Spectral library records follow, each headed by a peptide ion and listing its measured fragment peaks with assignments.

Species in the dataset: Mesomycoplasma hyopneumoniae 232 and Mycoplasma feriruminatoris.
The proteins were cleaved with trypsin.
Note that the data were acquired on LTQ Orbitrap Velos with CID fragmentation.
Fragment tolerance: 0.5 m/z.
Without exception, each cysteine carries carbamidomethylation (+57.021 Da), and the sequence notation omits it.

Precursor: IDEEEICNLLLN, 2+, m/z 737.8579
- 246.1(9) y(2)
- 341.2(7) y(3)-H2O
- 359.1(9) y(3)
- 374.1(6)
- 388.2(20)
- 403.3(6)
- 454.3(12) y(4)-H2O
- 467.3(7)
- 472.4(6) y(4)
- 483.3(6)
- 484.3(6)
- 487.2(8) b(4)
- 501.2(17)
- 503.2(17)
- 558.7(21)
- 560.9(6)
- 569.3(8) y(5)-NH3
- 582.2(18)
- 586.4(26) y(5)
- 588.3(6) a(5)
- 596.4(10)
- 597.3(15)
- 598.4(18) b(5)-H2O
- 607.5(7)
- 614.3(32)
- 615.3(78)
- 616.2(60)
- 617.1(8)
- 663.4(16)
- 667.7(6)
- 670.9(6)
- 671.8(46)
- 672.4(28)
- 684.3(13)
- 693.3(8)
- 694.0(10)
- 701.3(16)
- 703.2(8)
- 705.5(6)
- 706.7(6)
- 710.6(17)
- 711.5(9)
- 746.4(19) y(6)
- 747.5(9) y(6)+i
- 791.5(10)
- 792.6(6)
- 842.6(9)
- 859.5(52) y(7)
- 860.6(9) y(7)+i
- 878.4(7)
- 879.5(14)
- 880.4(6)
- 889.4(29) b(7)
- 988.4(13) y(8)
- 991.7(12)
- 1003.4(9) b(8)
- 1074.6(7)
- 1116.4(62) b(9)
- 1117.6(16) y(9)
- 1212.7(6) b(10)-NH3
- 1229.5(100) b(10)
- 1230.6(43) b(10)+i
- 1342.7(63) b(11)
- 1343.7(29) b(11)+i
Match probability: 0.99